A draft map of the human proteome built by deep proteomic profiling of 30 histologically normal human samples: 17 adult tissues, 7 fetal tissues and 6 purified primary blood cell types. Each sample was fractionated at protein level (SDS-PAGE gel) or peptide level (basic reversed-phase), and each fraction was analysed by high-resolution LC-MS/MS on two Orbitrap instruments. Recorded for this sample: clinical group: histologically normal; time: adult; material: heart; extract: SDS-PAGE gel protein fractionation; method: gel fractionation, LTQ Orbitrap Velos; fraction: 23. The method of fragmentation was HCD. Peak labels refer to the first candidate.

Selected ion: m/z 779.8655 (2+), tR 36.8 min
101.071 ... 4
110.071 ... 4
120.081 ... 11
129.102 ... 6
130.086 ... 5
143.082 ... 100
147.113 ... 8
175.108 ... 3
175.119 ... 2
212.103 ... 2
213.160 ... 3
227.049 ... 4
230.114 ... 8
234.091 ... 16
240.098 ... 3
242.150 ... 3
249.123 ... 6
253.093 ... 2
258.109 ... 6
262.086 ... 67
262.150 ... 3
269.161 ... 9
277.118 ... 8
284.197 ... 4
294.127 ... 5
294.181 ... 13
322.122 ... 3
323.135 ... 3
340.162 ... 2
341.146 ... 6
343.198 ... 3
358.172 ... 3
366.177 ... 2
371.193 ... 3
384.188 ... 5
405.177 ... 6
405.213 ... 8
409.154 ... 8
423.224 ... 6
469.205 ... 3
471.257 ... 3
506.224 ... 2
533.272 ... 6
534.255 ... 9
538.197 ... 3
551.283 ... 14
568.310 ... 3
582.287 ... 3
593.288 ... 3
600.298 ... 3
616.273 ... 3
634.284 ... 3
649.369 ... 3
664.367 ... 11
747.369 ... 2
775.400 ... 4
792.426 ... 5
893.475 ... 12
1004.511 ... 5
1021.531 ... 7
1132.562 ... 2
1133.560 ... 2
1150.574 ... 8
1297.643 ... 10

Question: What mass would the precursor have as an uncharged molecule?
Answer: Neutral mass: 1557.716 Da; formula: (m/z − 1.00728) × 2.

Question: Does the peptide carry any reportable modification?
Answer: Yes, the following: carbamylation on the N-terminus.

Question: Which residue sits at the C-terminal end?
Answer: K = lysine.

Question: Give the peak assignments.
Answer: b2 = 262.09; a2 = 234.09; y4 = 551.28; y2 = 294.18; y7 = 893.48; imm. F = 120.08; y5 = 664.37; y10 = 1297.64; y4-NH3 = 534.26; y1 = 147.11; b3 = 409.15; int FE = 277.12; y9 = 1150.57; int QT = 230.11; y3-H2O = 405.21; y8 = 1021.53; int FEQ = 405.18; y3 = 423.22; int FE-CO = 249.12; y1-H2O = 129.10; int EQ = 258.11; y4-H2O = 533.27; y8-NH3 = 1004.51; y6 = 792.43; y1-NH3 = 130.09; imm. Q = 101.07; y6-NH3 = 775.40; int QI = 242.15; int IQE = 371.19; int QTQ = 358.17; int TQI = 343.20; int QTQI = 471.26; b4 = 538.20; int EQ-H2O = 240.10; int FEQT = 506.22; int QTQ-H2O = 340.16; y9-H2O isotope = 1133.56; int QT-H2O = 212.10; y9-H2O = 1132.56

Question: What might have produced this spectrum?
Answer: [Carbamyl]-SMFEQTQIQEFK
Est. probability: 0.99
Other candidates: -

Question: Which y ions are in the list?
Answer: y1, y2, y3, y4, y5, y6, y7, y8, y9 and y10.

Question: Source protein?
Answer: Myosin regulatory light chain 2, ventricular/cardiac muscle isoform (MYL2, P10916), residues 19 to 30.

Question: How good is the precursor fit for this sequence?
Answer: The theoretical value, m/z 779.8639, yields a relative error of +2.0 ppm.